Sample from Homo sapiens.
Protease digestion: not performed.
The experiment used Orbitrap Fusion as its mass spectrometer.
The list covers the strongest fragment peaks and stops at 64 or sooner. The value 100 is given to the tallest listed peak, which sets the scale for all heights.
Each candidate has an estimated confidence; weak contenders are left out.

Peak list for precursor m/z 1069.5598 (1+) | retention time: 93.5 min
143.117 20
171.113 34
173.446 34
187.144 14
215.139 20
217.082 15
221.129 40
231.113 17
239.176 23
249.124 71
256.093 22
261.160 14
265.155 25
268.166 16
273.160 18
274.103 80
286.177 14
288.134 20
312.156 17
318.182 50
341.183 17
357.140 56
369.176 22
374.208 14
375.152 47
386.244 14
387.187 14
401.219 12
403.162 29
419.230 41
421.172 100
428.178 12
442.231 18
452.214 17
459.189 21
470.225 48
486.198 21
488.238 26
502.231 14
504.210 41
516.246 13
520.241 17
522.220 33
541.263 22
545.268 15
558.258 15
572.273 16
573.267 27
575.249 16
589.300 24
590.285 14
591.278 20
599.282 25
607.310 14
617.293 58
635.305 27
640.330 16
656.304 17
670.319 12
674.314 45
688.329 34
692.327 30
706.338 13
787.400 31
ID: AVFTGDTLFV (high)
PTMs: none
Calculated mass: 1068.5492 Da
Share of listed intensity explained: 19%
Bond coverage: 6 of 9
Protein's organism: Homo sapiens
Fragment assignments: 265.155 (y2 +FV); 171.113 (b2 +AV); 318.182 (b3 +F); 419.230 (b4 +T); 591.278 (b6 +GD); 692.327 (b7 +T); 573.267 (b6-H2O); 674.314 (b7-H2O); 787.400 (b8-H2O); 143.117 (a2)